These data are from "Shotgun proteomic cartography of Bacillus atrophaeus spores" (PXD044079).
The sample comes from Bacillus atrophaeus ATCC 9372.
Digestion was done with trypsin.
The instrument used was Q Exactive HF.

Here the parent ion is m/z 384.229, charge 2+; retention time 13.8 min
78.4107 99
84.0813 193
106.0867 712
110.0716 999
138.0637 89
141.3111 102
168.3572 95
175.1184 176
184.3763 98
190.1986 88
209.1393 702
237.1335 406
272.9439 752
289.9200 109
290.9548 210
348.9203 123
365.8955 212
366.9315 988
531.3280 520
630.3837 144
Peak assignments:
175.1184  y1 +R
531.3280  y5
630.3837  y6 +V
237.1335  b2 +HV
209.1393  a2
110.0716  imm(H)
ID: HVTGVVR
Assignment confidence: good
Alternative assignments: none found
Monoisotopic mass: 766.4450 Da
Share of listed intensity explained: 43%
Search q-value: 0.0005
Species: Bacillus atrophaeus
Observed mass: 766.443 Da
Order not fixed by the main ion series: T3-V6